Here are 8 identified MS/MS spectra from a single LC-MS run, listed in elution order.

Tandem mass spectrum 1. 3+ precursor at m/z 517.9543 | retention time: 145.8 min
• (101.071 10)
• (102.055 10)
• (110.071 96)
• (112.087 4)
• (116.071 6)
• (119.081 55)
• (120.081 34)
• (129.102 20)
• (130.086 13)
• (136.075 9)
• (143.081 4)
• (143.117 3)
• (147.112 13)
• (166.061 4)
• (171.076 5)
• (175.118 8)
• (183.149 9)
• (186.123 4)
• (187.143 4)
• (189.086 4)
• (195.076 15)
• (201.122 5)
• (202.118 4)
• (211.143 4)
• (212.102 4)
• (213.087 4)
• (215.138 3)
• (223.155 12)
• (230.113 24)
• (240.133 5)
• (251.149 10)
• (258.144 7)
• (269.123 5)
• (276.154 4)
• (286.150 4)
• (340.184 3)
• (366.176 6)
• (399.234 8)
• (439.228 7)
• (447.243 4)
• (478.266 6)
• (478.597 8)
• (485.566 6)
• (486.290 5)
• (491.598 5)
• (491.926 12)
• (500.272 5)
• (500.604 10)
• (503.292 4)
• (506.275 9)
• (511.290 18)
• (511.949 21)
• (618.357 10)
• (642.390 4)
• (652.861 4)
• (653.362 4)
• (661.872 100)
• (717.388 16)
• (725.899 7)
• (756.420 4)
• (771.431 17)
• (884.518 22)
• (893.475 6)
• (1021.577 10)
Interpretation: TQSTIHIERPIEK (confident, 99%)
Precursor error: -0.4 ppm | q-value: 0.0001
Fragment matches: y1 at 147.112 | y2 at 276.154 | y4 at 486.290 | y5 at 642.390 | y6 at 771.431 | y7 at 884.518 | y8 at 1021.577 | y8++ at 511.290 | y10++ at 618.357 | y11++ at 661.872 | y12++ at 725.899 | b2 at 230.113 | y1-H2O at 129.102 | y1-NH3 at 130.086 | y2-H2O at 258.144 | y11-H2O++ at 652.861 | y11-NH3++ at 653.362 | y12-NH3++ at 717.388 | b2-H2O at 212.102 | b2-NH3 at 213.087 | a2 at 202.118 | prec-H2O+++ at 511.949 | int(ST-H2O) at 171.076 | int(PI-CO) at 183.149 | int(TI-CO) at 187.143 | int(ST) at 189.086 | int(PI) at 211.143 | int(TI) at 215.138 | int(IH-CO) at 223.155 | int(IH) at 251.149 | int(ER) at 286.150 | int(PIE) at 340.184 | int(IER) at 399.234 | int(STIH) at 439.228 | imm. Q at 101.071 | imm. E at 102.055 | imm. H at 110.071 | imm. R-NH3 at 112.087

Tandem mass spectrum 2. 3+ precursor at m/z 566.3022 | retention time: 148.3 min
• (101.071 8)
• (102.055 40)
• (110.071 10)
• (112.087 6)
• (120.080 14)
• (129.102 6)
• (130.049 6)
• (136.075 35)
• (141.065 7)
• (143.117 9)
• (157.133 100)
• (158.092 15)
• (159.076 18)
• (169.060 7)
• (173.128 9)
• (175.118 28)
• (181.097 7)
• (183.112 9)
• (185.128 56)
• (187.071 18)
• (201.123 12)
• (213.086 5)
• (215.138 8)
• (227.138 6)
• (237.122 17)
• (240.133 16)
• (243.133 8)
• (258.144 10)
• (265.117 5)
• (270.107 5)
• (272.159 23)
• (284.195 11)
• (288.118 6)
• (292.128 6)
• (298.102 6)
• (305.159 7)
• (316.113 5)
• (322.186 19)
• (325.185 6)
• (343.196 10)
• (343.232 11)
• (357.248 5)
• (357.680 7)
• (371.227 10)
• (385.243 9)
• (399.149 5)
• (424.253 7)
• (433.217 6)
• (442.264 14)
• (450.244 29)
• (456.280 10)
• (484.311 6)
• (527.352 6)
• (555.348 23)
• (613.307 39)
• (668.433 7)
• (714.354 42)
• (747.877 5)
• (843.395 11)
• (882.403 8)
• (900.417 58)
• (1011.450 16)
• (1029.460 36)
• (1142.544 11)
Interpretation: AIVTGLIEGETYQFR (confident, 99%)
Precursor error: +0.9 ppm | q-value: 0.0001 | From protein: non-specific serine/threonine protein kinase (bma-unc-22, A0A0K0JSP5) | Organism: Brugia malayi
Fragment matches: y1 at 175.118 | y2 at 322.186 | y3 at 450.244 | y4 at 613.307 | y5 at 714.354 | y5++ at 357.680 | y6 at 843.395 | y7 at 900.417 | y8 at 1029.460 | y9 at 1142.544 | b2 at 185.128 | b3 at 284.195 | b4 at 385.243 | b5 at 442.264 | b6 at 555.348 | b7 at 668.433 | y1-NH3 at 158.092 | y2-NH3 at 305.159 | y3-NH3 at 433.217 | y7-H2O at 882.403 | y8-H2O at 1011.450 | y13-H2O++ at 747.877 | b5-H2O at 424.253 | a2 at 157.133 | a4 at 357.248 | a6 at 527.352 | int(TG-H2O) at 141.065 | int(TG) at 159.076 | int(EG-H2O) at 169.060 | int(VT-CO) at 173.128 | int(VT-H2O) at 183.112 | int(EG) at 187.071 | int(VT) at 201.123 | int(IE-CO) at 215.138 | int(TY-CO) at 237.122 | int(VTG-H2O) at 240.133 | int(IE) at 243.133 | int(VTG) at 258.144 | int(TY) at 265.117 | int(GET-H2O) at 270.107 | int(TGL) at 272.159 | int(GET) at 288.118 | int(YQ) at 292.128 | int(EGE-H2O) at 298.102 | int(EGE) at 316.113 | int(IVTG) at 371.227 | imm. Q at 101.071 | imm. E at 102.055 | imm. R-NH3 at 112.087 | imm. F at 120.080 | imm. Y at 136.075

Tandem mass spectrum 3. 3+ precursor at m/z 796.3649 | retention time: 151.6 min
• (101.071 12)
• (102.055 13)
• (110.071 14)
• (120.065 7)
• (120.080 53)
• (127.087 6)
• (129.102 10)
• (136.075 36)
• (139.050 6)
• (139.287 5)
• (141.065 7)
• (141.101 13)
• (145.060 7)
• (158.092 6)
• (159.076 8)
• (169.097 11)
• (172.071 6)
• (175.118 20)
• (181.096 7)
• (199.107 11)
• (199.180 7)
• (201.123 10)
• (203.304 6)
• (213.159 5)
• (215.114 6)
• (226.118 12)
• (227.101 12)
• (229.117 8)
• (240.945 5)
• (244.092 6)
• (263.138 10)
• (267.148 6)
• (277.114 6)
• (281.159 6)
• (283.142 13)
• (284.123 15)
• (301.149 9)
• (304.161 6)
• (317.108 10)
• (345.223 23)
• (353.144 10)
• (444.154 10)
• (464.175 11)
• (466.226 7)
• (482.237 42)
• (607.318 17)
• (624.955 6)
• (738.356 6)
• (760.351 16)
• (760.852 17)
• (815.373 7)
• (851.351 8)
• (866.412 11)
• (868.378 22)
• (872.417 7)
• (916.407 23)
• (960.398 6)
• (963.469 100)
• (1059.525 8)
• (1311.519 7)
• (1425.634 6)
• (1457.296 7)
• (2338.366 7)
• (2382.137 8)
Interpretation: YFSNDIQPEGC[Carbamidomethyl]LPAGMFDIGR (fairly confident, 90%)
Precursor error: +0.3 ppm | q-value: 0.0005
Fragment matches: y1 at 175.118 | y3 at 345.223 | y5 at 607.318 | y5++ at 304.161 | y6 at 738.356 | y8 at 866.412 | y9 at 963.469 | y9++ at 482.237 | y14++ at 760.351 | b7 at 868.378 | b11 at 1311.519 | y1-NH3 at 158.092 | y2-NH3 at 215.114 | y10-NH3 at 1059.525 | y15-H2O++ at 815.373 | y16-NH3++ at 872.417 | b7-NH3 at 851.351 | a2 at 283.142 | int(PA-CO) at 141.101 | int(PA) at 169.097 | int(PE-CO) at 199.107 | int(DI-CO) at 201.123 | int(QP) at 226.118 | int(PE) at 227.101 | int(DI) at 229.117 | int(PEG) at 284.123 | int(SND) at 317.108 | int(PEGC[Carbamidomethyl]) at 444.154 | int(FSND) at 464.175 | imm. Q at 101.071 | imm. E at 102.055 | imm. F at 120.080 | imm. Y at 136.075 | y14++ iso1 at 760.852

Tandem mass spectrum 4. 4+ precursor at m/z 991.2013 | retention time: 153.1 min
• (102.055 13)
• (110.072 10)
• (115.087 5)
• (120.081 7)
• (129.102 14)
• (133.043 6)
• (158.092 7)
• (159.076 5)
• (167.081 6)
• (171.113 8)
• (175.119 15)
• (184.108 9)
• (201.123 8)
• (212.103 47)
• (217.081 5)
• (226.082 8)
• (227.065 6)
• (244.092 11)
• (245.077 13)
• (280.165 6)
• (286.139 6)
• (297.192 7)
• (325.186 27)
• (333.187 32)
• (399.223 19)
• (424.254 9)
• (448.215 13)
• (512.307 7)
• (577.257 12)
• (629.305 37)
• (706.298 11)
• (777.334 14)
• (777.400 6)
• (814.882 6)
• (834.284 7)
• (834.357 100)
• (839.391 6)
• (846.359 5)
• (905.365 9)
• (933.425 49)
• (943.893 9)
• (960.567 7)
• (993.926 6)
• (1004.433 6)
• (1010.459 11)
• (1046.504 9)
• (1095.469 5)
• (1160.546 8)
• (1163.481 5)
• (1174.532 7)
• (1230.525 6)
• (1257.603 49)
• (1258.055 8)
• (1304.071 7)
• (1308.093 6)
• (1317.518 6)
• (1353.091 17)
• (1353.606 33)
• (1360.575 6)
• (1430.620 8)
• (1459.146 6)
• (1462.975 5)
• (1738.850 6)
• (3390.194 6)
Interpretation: LGLDITEDEEDEAIASVSGEKDEC[Carbamidomethyl]VPNLVGAEEDASR (fairly confident, 90%)
Precursor error: -3.7 ppm | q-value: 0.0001 | From protein: Heat shock protein 90 (bma-hsp-90, A0A0H5S7Y7) | Organism: Brugia malayi
Fragment matches: y1 at 175.119 | y3 at 333.187 | y4 at 448.215 | y5 at 577.257 | y6 at 706.298 | y7 at 777.334 | y8 at 834.357 | y9 at 933.425 | y10 at 1046.504 | y11 at 1160.546 | y12 at 1257.603 | y12++ at 629.305 | y22++ at 1174.532 | b2 at 171.113 | b4 at 399.223 | b5 at 512.307 | b11 at 1230.525 | b13 at 1430.620 | b25++ at 1353.091 | y1-NH3 at 158.092 | int(AS) at 159.076 | int(PN-CO) at 184.108 | int(PN) at 212.103 | int(ED-CO) at 217.081 | int(ED-H2O) at 227.065 | int(ED) at 245.077 | int(GLD) at 286.139 | int(PNL) at 325.186 | int(VPNL) at 424.254 | imm. E at 102.055 | imm. C(cam) at 133.043

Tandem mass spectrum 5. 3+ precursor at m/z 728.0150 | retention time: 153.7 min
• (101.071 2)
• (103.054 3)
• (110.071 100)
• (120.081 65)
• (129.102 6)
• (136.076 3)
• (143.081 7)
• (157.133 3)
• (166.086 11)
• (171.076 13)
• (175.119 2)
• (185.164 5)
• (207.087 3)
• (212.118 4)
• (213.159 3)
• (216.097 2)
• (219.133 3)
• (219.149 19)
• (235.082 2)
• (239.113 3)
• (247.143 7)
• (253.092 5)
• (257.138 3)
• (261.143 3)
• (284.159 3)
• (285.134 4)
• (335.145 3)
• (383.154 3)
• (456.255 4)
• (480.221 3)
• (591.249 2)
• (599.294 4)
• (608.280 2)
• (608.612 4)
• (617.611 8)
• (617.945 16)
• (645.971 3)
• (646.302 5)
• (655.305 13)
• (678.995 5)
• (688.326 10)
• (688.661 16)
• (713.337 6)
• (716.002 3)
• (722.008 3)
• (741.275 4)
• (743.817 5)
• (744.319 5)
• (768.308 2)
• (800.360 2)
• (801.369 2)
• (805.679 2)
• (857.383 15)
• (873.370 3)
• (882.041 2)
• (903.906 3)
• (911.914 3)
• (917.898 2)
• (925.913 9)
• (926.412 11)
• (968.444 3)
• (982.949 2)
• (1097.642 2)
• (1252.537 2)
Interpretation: FVNTHFTQGSDHDINHLVT (fairly confident, 90%)
Precursor error: -0.3 ppm | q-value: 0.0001 | From protein: BMA-NDUF-6 (bma-nduf-6, A0A0K0JAM3) | Organism: Brugia malayi
Fragment matches: y2 at 219.133 | y17++ at 968.444 | y17+++ at 645.971 | y18+++ at 678.995 | b2 at 247.143 | b5 at 599.294 | b13++ at 743.817 | b14++ at 800.360 | b15++ at 857.383 | b16++ at 925.913 | a2 at 219.149 | prec-H2O+++ at 722.008 | int(LV-CO) at 185.164 | int(LV) at 213.159 | int(NT) at 216.097 | int(TH) at 239.113 | int(DH) at 253.092 | int(HF-CO) at 257.138 | int(HF) at 285.134 | int(HDIN) at 480.221 | imm. Q at 101.071 | imm. H at 110.071 | imm. F at 120.081 | y17+++ iso1 at 646.302 | b13++ iso1 at 744.319 | b16++ iso1 at 926.412

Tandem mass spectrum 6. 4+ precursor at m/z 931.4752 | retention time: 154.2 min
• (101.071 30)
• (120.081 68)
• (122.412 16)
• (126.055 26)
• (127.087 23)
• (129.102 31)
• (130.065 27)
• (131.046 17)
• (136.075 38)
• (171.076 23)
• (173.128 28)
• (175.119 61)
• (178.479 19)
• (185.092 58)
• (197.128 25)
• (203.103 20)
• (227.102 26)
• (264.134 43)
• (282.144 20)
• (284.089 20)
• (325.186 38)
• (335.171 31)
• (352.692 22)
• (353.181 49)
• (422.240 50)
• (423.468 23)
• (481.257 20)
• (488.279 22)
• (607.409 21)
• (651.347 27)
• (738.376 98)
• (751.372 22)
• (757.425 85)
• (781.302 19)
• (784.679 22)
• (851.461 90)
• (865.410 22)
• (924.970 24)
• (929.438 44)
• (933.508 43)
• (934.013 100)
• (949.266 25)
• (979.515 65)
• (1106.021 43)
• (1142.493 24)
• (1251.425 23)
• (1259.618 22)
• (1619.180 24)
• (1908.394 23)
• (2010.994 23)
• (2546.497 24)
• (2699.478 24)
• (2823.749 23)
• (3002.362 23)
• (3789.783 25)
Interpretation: TTELGPEESKDIATEQQPPSAPPLNLQLSYALER (fairly confident, 90%)
Precursor error: +0.8 ppm | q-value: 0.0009 | From protein: Fibronectin type III domain containing protein (Bm4801, A0A4E9F3V9) | Organism: Brugia malayi
Fragment matches: y1 at 175.119 | y4 at 488.279 | y5 at 651.347 | y6 at 738.376 | y7 at 851.461 | y8 at 979.515 | y13++ at 757.425 | y17++ at 933.508 | b2 at 203.103 | b16++ at 865.410 | b17++ at 929.438 | y8-H2O++ at 481.257 | b2-H2O at 185.092 | int(PPS-H2O) at 264.134 | int(PPS) at 282.144 | int(PLN) at 325.186 | int(PPSA) at 353.181 | int(PPLN) at 422.240 | imm. Q at 101.071 | imm. Y at 136.075

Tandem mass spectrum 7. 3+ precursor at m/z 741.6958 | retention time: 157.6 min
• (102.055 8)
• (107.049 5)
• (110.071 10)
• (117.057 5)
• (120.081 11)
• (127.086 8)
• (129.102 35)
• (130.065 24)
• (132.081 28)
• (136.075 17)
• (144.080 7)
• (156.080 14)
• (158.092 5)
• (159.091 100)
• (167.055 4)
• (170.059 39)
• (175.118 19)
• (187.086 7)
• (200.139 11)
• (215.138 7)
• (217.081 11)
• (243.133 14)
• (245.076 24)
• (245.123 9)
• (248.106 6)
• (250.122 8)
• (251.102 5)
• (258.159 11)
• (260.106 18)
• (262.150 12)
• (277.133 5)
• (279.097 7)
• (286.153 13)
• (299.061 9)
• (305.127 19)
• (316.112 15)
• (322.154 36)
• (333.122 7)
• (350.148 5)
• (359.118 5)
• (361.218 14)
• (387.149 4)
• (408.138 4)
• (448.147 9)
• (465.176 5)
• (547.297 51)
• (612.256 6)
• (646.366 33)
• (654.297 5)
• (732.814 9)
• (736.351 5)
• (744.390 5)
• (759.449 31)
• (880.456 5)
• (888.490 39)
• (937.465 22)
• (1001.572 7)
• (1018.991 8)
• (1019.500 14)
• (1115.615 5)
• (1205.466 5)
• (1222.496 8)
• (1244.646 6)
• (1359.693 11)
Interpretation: WYDEAAKDENIELVWVSR (confident, 99%)
Precursor error: +0.5 ppm | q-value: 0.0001 | From protein: protein-disulfide reductase (Bm1_31550, A0A0K0J682) | Organism: Brugia malayi
Fragment matches: y1 at 175.118 | y2 at 262.150 | y3 at 361.218 | y4 at 547.297 | y5 at 646.366 | y6 at 759.449 | y7 at 888.490 | y8 at 1001.572 | y9 at 1115.615 | y11 at 1359.693 | y12++ at 744.390 | y16++ at 937.465 | y17++ at 1018.991 | b2 at 350.148 | b3 at 465.176 | b10 at 1222.496 | b12++ at 732.814 | y1-NH3 at 158.092 | y2-NH3 at 245.123 | b10-NH3 at 1205.466 | a2 at 322.154 | int(AK) at 200.139 | int(IE-CO) at 215.138 | int(DE-CO) at 217.081 | int(IE) at 243.133 | int(DE) at 245.076 | int(YD-CO) at 251.102 | int(VW-CO) at 258.159 | int(YD) at 279.097 | int(VW) at 286.153 | int(DEA) at 316.112 | int(DEN) at 359.118 | int(DEAA) at 387.149 | int(YDE) at 408.138 | imm. E at 102.055 | imm. Y at 136.075 | imm. W at 159.091 | y17++ iso1 at 1019.500

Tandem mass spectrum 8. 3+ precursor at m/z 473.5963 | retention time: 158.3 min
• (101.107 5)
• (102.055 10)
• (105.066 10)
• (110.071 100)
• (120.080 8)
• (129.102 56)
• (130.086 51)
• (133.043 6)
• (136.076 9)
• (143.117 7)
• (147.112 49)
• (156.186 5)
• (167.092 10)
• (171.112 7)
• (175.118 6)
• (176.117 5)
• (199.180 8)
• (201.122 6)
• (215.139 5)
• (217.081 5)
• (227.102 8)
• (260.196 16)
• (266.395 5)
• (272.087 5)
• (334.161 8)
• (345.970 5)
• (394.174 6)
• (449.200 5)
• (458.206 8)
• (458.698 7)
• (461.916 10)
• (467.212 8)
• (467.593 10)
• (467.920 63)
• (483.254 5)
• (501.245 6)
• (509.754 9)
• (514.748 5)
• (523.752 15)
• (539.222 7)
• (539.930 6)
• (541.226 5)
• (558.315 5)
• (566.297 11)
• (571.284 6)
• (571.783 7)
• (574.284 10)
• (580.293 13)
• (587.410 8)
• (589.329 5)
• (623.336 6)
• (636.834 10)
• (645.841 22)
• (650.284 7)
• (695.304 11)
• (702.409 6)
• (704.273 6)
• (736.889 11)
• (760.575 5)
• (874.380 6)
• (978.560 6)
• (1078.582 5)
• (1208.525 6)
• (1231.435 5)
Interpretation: KDEQGHHTLIIK (confident, 99%)
Precursor error: -0.5 ppm | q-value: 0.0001
Fragment matches: y1 at 147.112 | y2 at 260.196 | y5 at 587.410 | y11++ at 645.841 | b6 at 695.304 | b8++ at 467.212 | b9++ at 523.752 | b10++ at 580.293 | b11++ at 636.834 | y1-H2O at 129.102 | y1-NH3 at 130.086 | b2-NH3 at 227.102 | b5-NH3 at 541.226 | b8-H2O++ at 458.206 | b8-NH3++ at 458.698 | b9-H2O++ at 514.748 | b10-H2O++ at 571.284 | b10-NH3++ at 571.783 | a1 at 101.107 | prec-H2O+++ at 467.593 | prec-NH3+++ at 467.920 | int(TL) at 215.139 | imm. E at 102.055 | imm. H at 110.071

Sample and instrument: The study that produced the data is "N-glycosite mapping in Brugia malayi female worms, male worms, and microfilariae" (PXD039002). Sample species: Brugia malayi. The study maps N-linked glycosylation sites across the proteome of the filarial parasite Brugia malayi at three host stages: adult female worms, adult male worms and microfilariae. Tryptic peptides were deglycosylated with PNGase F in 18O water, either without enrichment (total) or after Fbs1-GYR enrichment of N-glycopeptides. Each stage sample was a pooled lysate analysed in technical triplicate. The sample: material: whole worms; time: adult male; treatment: PNGase F deglycosylation in 18O water; extract: total tryptic peptides (no enrichment). Digestion protease: trypsin. Note that the instrument was Q Exactive.